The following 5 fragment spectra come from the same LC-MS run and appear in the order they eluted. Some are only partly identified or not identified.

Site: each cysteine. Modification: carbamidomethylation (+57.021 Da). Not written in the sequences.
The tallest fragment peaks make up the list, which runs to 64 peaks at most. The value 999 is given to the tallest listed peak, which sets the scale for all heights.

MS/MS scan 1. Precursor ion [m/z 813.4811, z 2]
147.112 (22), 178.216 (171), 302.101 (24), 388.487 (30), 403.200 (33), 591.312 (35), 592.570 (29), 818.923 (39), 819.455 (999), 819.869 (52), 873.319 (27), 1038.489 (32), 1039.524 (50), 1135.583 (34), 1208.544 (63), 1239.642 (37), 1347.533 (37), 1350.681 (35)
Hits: no reliable match
Measured neutral mass: 1624.948 Da

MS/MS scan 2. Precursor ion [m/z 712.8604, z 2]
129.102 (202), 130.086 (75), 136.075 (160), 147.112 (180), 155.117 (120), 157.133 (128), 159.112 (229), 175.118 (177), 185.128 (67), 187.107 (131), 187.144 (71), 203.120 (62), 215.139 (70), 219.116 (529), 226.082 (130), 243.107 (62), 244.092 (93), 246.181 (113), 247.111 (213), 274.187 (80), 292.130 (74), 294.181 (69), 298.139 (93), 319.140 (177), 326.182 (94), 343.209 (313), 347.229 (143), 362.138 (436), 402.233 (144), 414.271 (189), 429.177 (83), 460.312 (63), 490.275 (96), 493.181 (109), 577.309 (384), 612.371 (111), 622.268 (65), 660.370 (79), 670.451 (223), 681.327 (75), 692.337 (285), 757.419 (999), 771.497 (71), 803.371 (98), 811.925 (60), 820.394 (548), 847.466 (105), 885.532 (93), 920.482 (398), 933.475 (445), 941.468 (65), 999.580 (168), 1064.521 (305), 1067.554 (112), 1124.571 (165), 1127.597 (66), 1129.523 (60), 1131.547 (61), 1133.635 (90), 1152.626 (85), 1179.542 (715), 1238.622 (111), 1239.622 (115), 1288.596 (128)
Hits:
  SVNGFYPGSIEVR | 99%
Chemical formula: C64H97N17O20 | Measured neutral mass: 1423.706 Da | Order taken from the database: S1-V2, G8-E11
Interpreted peaks: 175.12 y1, 274.19 y2, 660.37 y6, 757.42 y7, 920.48 y8, 1067.55 y9, 1124.57 y10, 1238.62 y11, 187.11 b2, 159.11 a2, 319.14 int(NGF), 136.08 immonium Y, 1239.62 y11+i

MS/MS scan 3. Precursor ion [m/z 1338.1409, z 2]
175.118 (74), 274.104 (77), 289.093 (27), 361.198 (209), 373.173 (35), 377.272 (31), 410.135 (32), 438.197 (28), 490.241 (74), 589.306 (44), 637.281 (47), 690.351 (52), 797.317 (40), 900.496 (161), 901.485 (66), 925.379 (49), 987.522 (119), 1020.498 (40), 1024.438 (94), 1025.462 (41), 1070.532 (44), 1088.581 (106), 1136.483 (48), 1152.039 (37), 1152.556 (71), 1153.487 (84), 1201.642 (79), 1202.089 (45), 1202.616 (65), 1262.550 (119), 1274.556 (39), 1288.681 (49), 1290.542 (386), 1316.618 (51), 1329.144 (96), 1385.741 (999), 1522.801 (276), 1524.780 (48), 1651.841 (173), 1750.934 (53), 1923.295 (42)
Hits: unknown
Measured neutral mass: 2674.267 Da

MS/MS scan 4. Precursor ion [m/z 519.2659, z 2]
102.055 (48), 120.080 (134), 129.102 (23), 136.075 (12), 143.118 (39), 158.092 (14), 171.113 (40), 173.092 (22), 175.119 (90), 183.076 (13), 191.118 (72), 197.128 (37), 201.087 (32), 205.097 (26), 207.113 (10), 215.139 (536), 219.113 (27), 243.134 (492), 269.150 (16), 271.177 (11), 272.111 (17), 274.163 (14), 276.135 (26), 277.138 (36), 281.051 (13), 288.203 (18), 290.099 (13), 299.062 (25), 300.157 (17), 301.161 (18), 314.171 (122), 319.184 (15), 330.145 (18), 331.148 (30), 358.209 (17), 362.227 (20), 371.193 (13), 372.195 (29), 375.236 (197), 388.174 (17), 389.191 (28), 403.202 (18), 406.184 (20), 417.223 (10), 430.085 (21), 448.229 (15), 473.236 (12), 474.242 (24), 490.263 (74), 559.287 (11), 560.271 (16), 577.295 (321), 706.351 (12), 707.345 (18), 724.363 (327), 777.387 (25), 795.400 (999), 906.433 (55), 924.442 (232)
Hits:
  LEAFSDSLR | 99%
Chemical formula: C45H72N12O16 | Measured neutral mass: 1036.517 Da | Order taken from the database: none
Interpreted peaks: 175.12 y1, 288.20 y2, 375.24 y3, 490.26 y4, 577.30 y5, 724.36 y6, 795.40 y7, 924.44 y8, 243.13 b2, 314.17 b3, 158.09 y1-17, 271.18 y2-17, 358.21 y3-17, 473.24 y4-17, 559.29 y5-18, 560.27 y5-17, 706.35 y6-18, 777.39 y7-18, 906.43 y8-18, 215.14 a2, 173.09 int(EA-28), 183.08 int(EA-18), 191.12 int(AF-28), 201.09 int(EA), 219.11 int(AF), 290.10 int(SDS), 102.06 immonium E, 120.08 immonium F

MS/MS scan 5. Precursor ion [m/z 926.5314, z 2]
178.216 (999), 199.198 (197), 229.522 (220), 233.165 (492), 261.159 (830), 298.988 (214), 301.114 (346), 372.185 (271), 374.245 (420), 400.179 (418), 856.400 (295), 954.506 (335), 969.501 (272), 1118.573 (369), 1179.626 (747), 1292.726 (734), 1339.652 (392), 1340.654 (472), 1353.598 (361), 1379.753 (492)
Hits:
  LFLVSPLIISHEINQ[+0.9840]K | 15%
  LFLVSPLIISHEIN[+0.9840]QK | 10%
Localization is not certain.
Measured neutral mass: 1851.048 Da
Interpreted peaks (top candidate): 969.50 y8, 1292.73 y11, 1379.75 y12, 261.16 b2, 374.25 b3, 372.19 y3-18, 233.17 a2

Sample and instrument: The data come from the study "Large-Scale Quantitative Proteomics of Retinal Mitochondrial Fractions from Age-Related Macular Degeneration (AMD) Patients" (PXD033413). The sample under study is from Homo sapiens. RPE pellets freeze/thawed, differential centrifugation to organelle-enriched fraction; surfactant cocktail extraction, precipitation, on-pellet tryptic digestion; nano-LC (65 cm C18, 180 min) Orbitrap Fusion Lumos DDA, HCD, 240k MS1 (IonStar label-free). Recorded for this sample: material: retinal pigment epithelium, organelle-enriched fraction; clinical group: early AMD (Minnesota Grading System stage 2). The protein sample was treated with trypsin for digestion. The mass spectrometer used for acquisition was Orbitrap Fusion Lumos.